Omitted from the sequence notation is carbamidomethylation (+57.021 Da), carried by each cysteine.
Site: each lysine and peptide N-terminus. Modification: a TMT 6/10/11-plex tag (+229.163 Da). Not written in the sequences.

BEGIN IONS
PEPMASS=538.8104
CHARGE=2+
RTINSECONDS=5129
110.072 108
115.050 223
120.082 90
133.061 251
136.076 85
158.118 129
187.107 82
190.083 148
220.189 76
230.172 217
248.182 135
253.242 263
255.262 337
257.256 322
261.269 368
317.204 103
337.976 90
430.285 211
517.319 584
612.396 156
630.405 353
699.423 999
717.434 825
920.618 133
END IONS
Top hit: SISISVAGGG (confidence 99%)
Elemental formula: C43[13C]4H82N11[15N]O16 | Theoretical neutral mass: 1075.6076 Da | Mass error: -1.3 ppm | Share of listed intensity explained: 66% | Bond coverage: 7 of 9 | Taxon: Homo sapiens | Order not fixed by the main ion series: V6-A7
Annotated peaks:
y2	133.061
y3	190.083
b1	317.204
b2	430.285
b3	517.319
b4	630.405
b5	717.434
y2-18	115.050
b4-18	612.396
b5-18	699.423
internal SV	187.107
tag ion	230.172

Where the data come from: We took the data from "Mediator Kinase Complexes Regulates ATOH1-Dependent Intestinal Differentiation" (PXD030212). Origin (species): Mus musculus. The study asks how the Mediator kinases CDK8 and CDK19 control intestinal secretory cell differentiation. Mouse small intestinal organoids lacking both kinases were compared with wild-type organoids by phospho-proteomics, and Mediator and SWI/SNF interactors were identified by immunoprecipitation (MED1, MED12, ARID1A, IgG controls). The one deposited run is a TMT-multiplexed mix of conditions. The digesting enzyme was trypsin. Recorded on Orbitrap Exploris 480.